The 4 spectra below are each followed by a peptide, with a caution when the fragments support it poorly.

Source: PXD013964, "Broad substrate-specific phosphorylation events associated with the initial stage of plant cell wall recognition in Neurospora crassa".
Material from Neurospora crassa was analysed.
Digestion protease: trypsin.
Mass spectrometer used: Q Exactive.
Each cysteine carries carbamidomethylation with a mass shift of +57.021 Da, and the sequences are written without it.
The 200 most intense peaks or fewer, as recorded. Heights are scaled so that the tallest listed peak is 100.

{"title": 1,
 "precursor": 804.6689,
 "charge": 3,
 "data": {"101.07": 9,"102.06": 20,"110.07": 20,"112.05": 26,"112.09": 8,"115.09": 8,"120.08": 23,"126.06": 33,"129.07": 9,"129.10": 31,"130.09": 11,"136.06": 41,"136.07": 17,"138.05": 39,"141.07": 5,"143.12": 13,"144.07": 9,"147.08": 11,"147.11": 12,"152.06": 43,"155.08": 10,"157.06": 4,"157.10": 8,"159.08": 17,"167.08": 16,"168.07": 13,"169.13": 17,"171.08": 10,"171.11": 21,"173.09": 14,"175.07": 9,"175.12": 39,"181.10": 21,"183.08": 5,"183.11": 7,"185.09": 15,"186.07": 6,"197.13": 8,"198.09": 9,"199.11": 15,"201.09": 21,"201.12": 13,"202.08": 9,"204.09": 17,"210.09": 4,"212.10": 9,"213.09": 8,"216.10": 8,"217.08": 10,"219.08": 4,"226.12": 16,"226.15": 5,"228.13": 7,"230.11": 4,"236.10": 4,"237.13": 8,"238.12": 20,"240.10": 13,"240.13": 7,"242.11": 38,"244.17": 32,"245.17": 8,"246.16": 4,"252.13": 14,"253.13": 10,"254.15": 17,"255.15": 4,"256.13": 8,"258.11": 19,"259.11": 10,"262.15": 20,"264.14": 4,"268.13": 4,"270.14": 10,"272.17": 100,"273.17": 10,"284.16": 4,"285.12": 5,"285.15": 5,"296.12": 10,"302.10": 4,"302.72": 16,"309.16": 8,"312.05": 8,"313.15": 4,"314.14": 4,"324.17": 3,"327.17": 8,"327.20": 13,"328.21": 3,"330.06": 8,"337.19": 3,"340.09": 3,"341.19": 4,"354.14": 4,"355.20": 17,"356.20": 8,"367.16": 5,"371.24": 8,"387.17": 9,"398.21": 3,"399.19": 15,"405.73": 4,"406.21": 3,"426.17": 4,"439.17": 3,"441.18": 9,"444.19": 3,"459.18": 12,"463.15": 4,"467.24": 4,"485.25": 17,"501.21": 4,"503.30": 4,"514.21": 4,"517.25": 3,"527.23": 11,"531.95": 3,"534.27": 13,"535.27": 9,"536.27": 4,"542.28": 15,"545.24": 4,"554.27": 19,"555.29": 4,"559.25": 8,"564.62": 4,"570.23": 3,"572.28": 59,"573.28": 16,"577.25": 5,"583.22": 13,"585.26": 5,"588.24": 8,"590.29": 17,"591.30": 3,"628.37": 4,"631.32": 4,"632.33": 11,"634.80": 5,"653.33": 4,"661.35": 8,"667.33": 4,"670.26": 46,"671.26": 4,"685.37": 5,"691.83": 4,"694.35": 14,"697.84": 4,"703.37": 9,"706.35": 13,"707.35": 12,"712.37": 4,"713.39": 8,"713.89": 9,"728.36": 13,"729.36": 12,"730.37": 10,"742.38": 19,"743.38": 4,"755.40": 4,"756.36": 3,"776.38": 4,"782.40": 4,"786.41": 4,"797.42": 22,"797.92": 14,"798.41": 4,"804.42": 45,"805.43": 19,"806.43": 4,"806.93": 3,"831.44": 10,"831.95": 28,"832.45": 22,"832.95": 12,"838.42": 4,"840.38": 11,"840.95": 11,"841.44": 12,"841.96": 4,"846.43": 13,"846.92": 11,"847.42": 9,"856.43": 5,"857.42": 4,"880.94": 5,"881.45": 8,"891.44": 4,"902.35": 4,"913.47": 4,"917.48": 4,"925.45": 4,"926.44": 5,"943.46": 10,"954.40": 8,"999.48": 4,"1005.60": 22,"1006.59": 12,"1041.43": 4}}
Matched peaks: 272.17 = y2, 572.28 = y6-H3PO4, 670.26 = y6, 175.12 = y1, 120.08 = immonium F, 102.06 = immonium E, 742.38 = y8-H3PO4, 258.11 = b3-H2O, 485.25 = y5-H3PO4, 136.07 = immonium Y, 573.28 = y6-H3PO4 iso1, 399.19 = int. PTAE, 252.13 = int. PTA-H2O, 583.22 = y5, 459.18 = b6-H2O, 147.08 = a2, 296.12 = int. DPT-H2O, 259.11 = int. SNG, 943.46 = y10-H3PO4, 270.14 = int. PTA, 273.17 = y2 iso1, 175.07 = b2, 202.08 = int. GGS, 198.09 = int. TGG-H2O, 954.40 = y9, 112.09 = immonium R-NH3, 216.10 = int. TGG, 856.43 = y9-H3PO4, 285.15 = int. NGI, 255.15 = y2-NH3, 157.06 = b2-H2O, 743.38 = y8-H3PO4 iso1, 671.26 = y6 iso1, 902.35 = b9, 341.19 = y3-H3PO4, 314.14 = int. DPT, 426.17 = int. FYD, 1041.43 = y10, 439.17 = y3
Likeliest peptide: SSTGGSFYDPTAEASNGISGSS(ph)PR, leaning, 80%; SSTGGSFYDPTAEASNGISGS(ph)SPR, doubtful, 5%
Taxon: Neurospora crassa

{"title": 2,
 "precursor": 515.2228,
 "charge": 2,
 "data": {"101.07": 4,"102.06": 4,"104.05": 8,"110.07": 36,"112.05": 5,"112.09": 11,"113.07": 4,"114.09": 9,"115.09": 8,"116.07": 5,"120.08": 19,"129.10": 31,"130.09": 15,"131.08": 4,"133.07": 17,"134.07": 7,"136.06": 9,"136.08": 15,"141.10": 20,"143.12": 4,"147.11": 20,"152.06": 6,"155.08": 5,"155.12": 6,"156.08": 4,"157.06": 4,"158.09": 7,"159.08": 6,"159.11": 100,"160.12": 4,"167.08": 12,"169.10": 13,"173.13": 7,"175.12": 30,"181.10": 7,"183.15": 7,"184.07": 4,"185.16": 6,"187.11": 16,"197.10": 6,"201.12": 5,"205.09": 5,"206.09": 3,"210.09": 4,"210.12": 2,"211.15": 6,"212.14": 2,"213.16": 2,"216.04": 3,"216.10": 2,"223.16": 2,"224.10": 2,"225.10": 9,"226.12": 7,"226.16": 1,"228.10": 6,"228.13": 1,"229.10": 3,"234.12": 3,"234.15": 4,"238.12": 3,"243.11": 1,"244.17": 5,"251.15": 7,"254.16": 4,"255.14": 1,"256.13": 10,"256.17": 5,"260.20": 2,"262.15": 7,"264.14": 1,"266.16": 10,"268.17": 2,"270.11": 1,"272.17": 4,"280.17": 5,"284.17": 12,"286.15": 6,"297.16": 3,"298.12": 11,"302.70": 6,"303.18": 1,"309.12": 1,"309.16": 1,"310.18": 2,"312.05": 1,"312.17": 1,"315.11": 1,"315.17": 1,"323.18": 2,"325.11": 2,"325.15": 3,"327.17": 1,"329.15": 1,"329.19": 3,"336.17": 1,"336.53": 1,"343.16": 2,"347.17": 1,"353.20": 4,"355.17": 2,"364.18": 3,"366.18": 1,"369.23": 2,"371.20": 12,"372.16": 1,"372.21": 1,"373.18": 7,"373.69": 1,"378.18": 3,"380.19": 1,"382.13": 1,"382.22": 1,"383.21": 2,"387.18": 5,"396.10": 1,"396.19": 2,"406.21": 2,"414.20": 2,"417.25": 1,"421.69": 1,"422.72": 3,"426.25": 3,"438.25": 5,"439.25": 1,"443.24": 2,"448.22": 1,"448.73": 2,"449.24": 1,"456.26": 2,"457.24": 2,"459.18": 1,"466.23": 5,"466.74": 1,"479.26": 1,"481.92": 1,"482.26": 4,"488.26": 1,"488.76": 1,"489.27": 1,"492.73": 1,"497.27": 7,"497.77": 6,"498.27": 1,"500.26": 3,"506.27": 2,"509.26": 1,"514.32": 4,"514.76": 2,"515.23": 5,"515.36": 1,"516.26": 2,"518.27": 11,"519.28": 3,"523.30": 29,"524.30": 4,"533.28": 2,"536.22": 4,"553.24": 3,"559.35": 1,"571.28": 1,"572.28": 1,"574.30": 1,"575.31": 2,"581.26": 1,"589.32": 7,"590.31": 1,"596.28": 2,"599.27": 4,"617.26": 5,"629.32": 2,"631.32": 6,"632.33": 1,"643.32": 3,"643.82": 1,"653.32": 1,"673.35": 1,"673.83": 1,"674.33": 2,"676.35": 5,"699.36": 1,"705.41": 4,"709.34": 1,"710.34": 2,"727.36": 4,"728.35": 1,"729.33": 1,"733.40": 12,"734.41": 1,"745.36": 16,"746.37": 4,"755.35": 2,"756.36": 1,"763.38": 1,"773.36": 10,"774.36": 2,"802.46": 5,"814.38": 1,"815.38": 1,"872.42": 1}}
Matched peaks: 159.11 = a2, 110.07 = immonium H, 129.10 = y1-H2O, 147.11 = y1, 120.08 = immonium F, 745.36 = y7-H3PO4, 187.11 = b2, 130.09 = y1-NH3, 169.10 = b2-H2O, 284.17 = y2, 371.20 = y3, 518.27 = y4, 256.13 = b3-H3PO4, 266.16 = y2-H2O, 589.32 = y5, 373.18 = y7-H3PO4++, 286.15 = y5-H2O++, 676.35 = y6, 466.23 = precursor-H3PO4++, 746.37 = y7-H3PO4 iso1, 160.12 = a2 iso1, 353.20 = y3-H2O, 519.28 = y4 iso1, 500.26 = y4-H2O, 422.72 = y8-H3PO4++, 414.20 = b5-H3PO4, 343.16 = b4-H3PO4, 466.74 = precursor-H3PO4++ iso1, 372.21 = y3 iso1, 373.69 = y7-H3PO4++ iso1, 590.31 = y5 iso1, 572.28 = y5-NH3
Likeliest peptide: SVS(ph)SAFSHK, fairly confident, 95%
Elemental formula: C41H65N12O17P
Precursor error: -1.7 ppm
Taxon: Neurospora crassa

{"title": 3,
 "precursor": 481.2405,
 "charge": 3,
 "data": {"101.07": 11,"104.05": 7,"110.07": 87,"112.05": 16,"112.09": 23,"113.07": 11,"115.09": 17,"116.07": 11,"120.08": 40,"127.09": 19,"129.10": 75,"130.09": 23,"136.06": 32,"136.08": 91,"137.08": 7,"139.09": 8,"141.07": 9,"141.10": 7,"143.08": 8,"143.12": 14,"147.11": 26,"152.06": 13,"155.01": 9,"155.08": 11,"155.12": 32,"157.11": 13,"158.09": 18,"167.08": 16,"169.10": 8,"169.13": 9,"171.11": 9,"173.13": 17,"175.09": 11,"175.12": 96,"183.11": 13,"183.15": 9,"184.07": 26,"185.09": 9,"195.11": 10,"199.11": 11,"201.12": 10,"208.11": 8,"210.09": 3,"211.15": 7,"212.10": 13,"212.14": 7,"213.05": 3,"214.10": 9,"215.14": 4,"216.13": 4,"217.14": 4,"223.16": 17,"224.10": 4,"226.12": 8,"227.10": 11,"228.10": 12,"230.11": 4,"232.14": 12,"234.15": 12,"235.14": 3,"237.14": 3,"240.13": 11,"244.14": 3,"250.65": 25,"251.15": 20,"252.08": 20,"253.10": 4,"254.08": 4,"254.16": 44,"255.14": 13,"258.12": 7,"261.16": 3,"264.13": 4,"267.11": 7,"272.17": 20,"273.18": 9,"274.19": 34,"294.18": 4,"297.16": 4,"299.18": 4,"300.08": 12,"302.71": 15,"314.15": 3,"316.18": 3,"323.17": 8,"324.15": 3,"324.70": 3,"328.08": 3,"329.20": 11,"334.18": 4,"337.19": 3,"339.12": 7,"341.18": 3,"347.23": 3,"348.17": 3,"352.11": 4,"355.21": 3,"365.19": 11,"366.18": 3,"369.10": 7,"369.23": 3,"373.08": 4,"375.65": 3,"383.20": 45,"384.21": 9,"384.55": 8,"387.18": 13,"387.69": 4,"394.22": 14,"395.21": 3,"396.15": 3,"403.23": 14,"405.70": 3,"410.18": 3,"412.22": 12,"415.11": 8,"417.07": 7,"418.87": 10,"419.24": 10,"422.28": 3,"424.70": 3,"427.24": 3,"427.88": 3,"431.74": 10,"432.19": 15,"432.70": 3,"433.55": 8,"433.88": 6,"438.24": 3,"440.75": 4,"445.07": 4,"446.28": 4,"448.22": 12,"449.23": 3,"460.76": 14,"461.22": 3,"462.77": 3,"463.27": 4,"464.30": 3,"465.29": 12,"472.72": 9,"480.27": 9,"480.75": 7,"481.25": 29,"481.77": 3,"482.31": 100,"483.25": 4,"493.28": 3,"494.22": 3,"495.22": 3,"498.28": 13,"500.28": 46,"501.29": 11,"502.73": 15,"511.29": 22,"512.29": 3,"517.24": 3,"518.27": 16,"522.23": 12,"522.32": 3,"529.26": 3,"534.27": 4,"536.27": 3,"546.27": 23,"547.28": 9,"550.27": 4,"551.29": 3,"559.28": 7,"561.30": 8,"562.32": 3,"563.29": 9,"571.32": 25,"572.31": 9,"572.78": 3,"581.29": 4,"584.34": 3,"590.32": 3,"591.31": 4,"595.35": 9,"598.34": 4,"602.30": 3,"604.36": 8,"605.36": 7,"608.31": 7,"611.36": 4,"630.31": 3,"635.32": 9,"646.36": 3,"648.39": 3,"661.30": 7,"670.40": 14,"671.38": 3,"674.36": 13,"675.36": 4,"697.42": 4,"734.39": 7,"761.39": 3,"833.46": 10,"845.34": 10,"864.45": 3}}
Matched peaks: 175.12 = y1, 136.08 = immonium Y, 500.28 = y4, 274.19 = y2, 571.32 = y5, 250.65 = y4++, 112.09 = immonium R-NH3, 511.29 = b6-H3PO4, 158.09 = y1-NH3, 173.13 = a2, 403.23 = y3, 670.40 = y6, 157.11 = y1-H2O, 674.36 = b7-H3PO4, 183.11 = b2-H2O, 412.22 = b5-H3PO4, 501.29 = y4 iso1, 240.13 = b3-H2O, 201.12 = b2, 833.46 = y7, 572.31 = y11-H3PO4++, 137.08 = immonium Y iso1, 675.36 = b7-H3PO4 iso1, 493.28 = y9-H2O++, 341.18 = b4-H3PO4, 512.29 = b6-H3PO4 iso1
Likeliest peptide: SIGT(ph)AVYVAPEVR, leaning, 65%; S(ph)IGTAVYVAPEVR, doubtful, 35%
Taxon: Neurospora crassa

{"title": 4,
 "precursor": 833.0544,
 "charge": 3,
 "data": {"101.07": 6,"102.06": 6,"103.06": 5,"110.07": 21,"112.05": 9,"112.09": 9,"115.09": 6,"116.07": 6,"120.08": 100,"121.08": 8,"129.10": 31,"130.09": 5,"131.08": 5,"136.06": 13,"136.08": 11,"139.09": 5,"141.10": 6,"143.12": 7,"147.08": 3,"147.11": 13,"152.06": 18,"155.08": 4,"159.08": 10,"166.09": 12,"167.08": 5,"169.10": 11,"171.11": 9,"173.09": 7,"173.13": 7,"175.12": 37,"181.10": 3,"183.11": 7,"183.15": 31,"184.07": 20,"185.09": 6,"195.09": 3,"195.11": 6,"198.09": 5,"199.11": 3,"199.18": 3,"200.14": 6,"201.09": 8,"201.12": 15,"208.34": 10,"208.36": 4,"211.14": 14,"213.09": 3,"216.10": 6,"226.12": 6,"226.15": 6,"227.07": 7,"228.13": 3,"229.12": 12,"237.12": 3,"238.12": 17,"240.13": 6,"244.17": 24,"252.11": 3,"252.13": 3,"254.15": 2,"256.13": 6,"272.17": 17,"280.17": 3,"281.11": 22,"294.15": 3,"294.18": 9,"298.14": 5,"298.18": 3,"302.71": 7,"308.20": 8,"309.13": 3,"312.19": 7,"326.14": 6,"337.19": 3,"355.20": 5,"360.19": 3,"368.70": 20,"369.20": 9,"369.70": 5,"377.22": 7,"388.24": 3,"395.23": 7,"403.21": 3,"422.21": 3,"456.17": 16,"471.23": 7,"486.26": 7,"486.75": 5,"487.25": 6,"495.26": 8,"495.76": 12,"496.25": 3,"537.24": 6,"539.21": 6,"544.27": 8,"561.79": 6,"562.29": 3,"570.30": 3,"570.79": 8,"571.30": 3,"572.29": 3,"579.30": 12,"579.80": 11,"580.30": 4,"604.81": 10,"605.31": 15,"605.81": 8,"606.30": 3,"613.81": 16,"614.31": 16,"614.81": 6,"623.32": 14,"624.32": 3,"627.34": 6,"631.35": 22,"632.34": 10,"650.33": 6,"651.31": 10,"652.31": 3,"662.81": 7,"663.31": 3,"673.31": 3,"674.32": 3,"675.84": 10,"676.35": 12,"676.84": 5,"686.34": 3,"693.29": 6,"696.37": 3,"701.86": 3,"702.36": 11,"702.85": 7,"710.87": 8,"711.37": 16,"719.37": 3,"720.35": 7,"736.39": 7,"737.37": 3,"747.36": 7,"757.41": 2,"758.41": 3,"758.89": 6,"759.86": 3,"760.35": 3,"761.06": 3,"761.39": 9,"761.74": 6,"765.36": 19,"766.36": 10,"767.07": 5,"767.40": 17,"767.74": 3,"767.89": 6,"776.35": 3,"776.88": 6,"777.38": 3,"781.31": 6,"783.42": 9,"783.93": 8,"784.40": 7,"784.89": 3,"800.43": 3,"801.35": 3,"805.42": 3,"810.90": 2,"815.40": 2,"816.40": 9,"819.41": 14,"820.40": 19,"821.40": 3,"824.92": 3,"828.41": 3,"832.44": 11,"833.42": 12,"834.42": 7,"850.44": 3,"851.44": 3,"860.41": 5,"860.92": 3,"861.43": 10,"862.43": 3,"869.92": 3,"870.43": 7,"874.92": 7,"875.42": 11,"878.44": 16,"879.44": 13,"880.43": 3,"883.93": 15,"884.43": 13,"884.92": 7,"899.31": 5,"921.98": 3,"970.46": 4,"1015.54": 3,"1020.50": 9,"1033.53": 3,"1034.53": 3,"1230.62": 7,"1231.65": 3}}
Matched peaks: 120.08 = immonium F, 129.10 = y1-H2O, 244.17 = y2, 820.40 = y7, 147.11 = y1, 136.08 = immonium Y, 1020.50 = y9, 544.27 = y5, 121.08 = immonium F iso1, 747.36 = y13-NH3++, 1230.62 = y11, 102.06 = immonium E, 487.25 = y4, 101.07 = immonium Q, 226.15 = y2-H2O, 355.20 = y3-NH3, 130.09 = y1-NH3, 673.31 = y6, 801.35 = b8-H2O, 821.40 = y7 iso1
Likeliest peptide: VYTPAGDDPAS(ph)IPITVFEGDQPK, tentative, 40%; VY(ph)TPAGDDPASIPITVFEGDQPK, doubtful, 30%; VYT(ph)PAGDDPASIPITVFEGDQPK, doubtful, 15%
Taxon: Neurospora crassa